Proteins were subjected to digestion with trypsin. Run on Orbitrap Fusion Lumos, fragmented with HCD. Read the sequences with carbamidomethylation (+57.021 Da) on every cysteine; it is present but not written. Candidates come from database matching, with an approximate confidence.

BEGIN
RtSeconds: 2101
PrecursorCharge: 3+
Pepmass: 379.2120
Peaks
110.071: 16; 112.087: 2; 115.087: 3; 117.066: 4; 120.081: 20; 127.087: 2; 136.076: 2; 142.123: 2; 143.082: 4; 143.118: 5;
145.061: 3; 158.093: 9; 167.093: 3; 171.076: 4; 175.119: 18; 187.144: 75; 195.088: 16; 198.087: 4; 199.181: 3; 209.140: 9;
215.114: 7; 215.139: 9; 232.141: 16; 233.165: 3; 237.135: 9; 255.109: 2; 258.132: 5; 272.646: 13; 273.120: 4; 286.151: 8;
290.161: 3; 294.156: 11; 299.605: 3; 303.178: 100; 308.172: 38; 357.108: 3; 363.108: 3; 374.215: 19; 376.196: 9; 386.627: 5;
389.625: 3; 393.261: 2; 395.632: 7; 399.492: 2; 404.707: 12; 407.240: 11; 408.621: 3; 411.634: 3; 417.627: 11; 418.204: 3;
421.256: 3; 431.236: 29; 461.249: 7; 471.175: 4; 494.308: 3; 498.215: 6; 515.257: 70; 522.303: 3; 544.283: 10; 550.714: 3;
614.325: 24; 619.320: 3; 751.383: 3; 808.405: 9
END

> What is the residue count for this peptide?
10 residues.

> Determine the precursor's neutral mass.
The m/z less the proton mass (1.00728), all multiplied by 3, is 1134.614 Da.

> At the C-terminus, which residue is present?
Arginine (R).

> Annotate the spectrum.
y1 175.119; y2 303.178; y3 418.204; y4 515.257; y4^2 258.132; y5 614.325; y6 751.383; y6^2 376.196; y7 808.405; y7^2 404.707; y8^2 461.249; b2 215.139; b5 522.303; y1-NH3 158.093; y2-NH3 286.151; a2 187.144; a5 494.308; internal-GH-CO 167.093; internal-GH 195.088; internal-HV-CO 209.140; internal-HV 237.135; internal-GHV 294.156; internal-IGH 308.172; internal-IGHV 407.240; internal-LIGH 421.256; imm. H 110.071; imm. R-NH3 112.087

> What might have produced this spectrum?
* TLIGHVPDQR (high)

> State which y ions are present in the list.
y1, y2, y3, y4, y5, y6, y7 and y8.

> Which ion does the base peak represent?
It is y2 at m/z 303.178: the last 2 residues (QR), charge 1+.